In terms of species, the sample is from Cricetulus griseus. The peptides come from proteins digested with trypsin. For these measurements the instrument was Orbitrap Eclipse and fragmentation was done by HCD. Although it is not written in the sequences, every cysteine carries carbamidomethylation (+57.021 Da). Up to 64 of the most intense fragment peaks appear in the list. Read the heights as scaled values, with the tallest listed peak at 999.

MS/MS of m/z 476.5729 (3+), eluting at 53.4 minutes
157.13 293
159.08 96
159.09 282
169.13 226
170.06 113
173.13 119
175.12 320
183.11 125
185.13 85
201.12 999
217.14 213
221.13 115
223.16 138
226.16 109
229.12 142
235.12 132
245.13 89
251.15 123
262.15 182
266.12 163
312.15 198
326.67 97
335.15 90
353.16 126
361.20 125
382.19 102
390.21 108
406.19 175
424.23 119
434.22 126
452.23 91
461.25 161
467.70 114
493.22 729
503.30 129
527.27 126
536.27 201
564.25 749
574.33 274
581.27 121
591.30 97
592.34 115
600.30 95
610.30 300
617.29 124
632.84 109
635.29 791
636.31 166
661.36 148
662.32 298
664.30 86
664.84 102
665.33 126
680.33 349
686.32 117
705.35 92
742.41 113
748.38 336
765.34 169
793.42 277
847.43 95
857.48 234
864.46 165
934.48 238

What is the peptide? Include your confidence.
DLGAHSVLAASCAR
Assignment confidence: 0.99
Alternative assignments: none found

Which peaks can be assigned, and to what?
201.12 is a2 | 635.29 is y6 | 564.25 is y5 | 493.22 is y4 | 680.33 is b7 | 748.38 is y7 | 175.12 is y1 | 662.32 is b7-H2O | 157.13 is int. LA-CO | 793.42 is b8 | 934.48 is y9 | 536.27 is y10++ | 406.19 is y3 | 864.46 is b9 | 266.12 is int. GAH | 229.12 is b2 | 353.16 is int. GAHS | 527.27 is y10-H2O++ | 617.29 is y6-H2O | 581.27 is b6 | 424.23 is y8++ | 591.30 is y12-H2O++ | 159.08 is int. AS | 847.43 is y8 | 600.30 is y12++ | 185.13 is int. LA

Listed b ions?
b2, b6, b7, b8 and b9.

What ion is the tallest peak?
Identity of m/z 201.12: a2 - the first 2 residues (DL), charge 1+, minus CO.

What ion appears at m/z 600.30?
Ion y12++ is the peak at m/z 600.30: the last 12 residues (GAHSVLAASCAR), charge 2+.

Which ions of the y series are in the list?
y1, y3, y4, y5, y6, y7, y8, y9, y10 and y12.